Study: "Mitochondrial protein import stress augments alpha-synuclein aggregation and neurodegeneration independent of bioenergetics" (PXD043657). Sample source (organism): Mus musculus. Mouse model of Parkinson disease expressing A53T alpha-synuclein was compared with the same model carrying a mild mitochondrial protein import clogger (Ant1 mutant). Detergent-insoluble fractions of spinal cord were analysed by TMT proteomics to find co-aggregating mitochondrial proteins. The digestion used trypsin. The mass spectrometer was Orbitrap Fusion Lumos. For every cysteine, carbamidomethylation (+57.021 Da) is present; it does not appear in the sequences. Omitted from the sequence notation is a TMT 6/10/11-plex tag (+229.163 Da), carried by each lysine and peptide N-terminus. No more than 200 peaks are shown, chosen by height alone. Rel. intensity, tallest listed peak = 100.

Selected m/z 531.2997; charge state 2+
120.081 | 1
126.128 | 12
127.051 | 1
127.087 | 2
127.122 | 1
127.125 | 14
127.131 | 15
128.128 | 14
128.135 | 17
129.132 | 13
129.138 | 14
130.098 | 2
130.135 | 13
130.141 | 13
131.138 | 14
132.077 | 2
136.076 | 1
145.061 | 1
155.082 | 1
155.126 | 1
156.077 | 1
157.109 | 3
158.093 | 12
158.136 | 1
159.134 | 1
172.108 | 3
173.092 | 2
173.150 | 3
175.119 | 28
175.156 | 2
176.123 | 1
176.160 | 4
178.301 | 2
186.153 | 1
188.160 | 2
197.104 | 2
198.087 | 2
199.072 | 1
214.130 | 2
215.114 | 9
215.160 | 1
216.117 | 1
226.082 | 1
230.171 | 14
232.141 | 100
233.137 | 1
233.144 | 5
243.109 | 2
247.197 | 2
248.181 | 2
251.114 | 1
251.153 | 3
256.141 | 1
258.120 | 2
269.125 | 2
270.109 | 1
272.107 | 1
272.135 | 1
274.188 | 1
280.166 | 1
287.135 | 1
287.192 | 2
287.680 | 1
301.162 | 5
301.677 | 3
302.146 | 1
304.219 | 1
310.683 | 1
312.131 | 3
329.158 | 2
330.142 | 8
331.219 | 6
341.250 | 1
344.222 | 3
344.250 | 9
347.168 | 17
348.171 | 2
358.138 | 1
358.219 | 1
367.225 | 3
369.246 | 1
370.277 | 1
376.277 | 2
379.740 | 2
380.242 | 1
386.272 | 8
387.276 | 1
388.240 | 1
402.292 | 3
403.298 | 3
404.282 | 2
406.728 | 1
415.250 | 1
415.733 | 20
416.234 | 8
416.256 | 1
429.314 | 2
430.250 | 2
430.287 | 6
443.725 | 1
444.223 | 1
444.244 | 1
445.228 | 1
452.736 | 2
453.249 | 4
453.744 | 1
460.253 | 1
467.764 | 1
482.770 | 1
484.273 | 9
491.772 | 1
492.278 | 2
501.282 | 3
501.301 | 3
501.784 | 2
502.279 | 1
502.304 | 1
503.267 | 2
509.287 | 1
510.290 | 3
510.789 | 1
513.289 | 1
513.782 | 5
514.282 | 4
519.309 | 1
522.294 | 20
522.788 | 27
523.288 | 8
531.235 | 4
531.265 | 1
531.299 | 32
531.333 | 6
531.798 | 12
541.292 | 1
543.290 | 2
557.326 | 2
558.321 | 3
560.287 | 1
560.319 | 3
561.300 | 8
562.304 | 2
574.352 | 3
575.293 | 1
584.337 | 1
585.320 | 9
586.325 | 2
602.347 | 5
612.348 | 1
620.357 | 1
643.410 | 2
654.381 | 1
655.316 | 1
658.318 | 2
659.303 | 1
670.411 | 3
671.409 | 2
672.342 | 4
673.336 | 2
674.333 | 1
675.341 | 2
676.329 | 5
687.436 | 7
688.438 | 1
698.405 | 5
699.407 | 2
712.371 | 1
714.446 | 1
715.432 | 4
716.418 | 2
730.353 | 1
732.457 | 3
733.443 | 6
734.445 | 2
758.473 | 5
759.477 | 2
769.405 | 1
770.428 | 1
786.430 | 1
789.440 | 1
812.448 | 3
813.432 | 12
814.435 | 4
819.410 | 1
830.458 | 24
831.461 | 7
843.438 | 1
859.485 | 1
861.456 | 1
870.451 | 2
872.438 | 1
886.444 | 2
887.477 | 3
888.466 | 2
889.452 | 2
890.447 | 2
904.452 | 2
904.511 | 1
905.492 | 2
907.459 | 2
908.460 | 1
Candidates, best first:
#1 RDTIN(deam)GR | 0.99
Formula: C40[13C]4H77N14[15N]O15
Monoisotopic mass: 1060.5828 Da
Share of listed intensity explained: 70%
Bonds covered: 6 of 6
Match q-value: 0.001
Protein's organism: Mus musculus
Stretches of unproven order: none
Peak labels: 126.128 [tag reporter], 127.122 [tag reporter], 127.125 [tag reporter], 127.131 [tag reporter], 128.128 [tag reporter], 128.135 [tag reporter], 129.132 [tag reporter], 129.138 [tag reporter], 130.135 [tag reporter], 130.141 [tag reporter], 131.138 [tag reporter], 157.109 [y1-H2O], 158.093 [y1-NH3], 175.119 [y1], 176.123 [y1 13C], 214.130 [y2-H2O], 215.114 [y2-NH3], 216.117 [y2-NH3 13C], 230.171 [intact tag], 232.141 [y2], 233.144 [y2 13C], 329.158 [y3-H2O], 330.142 [y3-NH3], 347.168 [y3], 348.171 [y3 13C], 358.219 [b4²⁺], 386.272 [b1], 387.276 [b1 13C], 406.728 [b5-H2O²⁺], 415.733 [b5²⁺], 416.234 [b5²⁺ 13C], 444.244 [b6²⁺], 460.253 [y4], 484.273 [b2-NH3], 501.301 [b2], 502.304 [b2 13C], 522.294 [prec-H2O²⁺], 522.788 [prec-NH3²⁺], 523.288 [prec-NH3²⁺ 13C], 531.299 [prec²⁺], 531.798 [prec²⁺ 13C], 543.290 [y5-H2O], 561.300 [y5], 562.304 [y5 13C], 574.352 [a3], 584.337 [b3-H2O], 585.320 [b3-NH3], 586.325 [b3-NH3 13C], 602.347 [b3], 658.318 [y6-H2O], 659.303 [y6-NH3], 676.329 [y6], 687.436 [a4], 688.438 [a4 13C], 698.405 [b4-NH3], 699.407 [b4-NH3 13C], 715.432 [b4], 812.448 [b5-H2O], 813.432 [b5-NH3], 814.435 [b5-NH3 13C], 830.458 [b5], 831.461 [b5 13C], 859.485 [a6], 870.451 [b6-NH3], 887.477 [b6]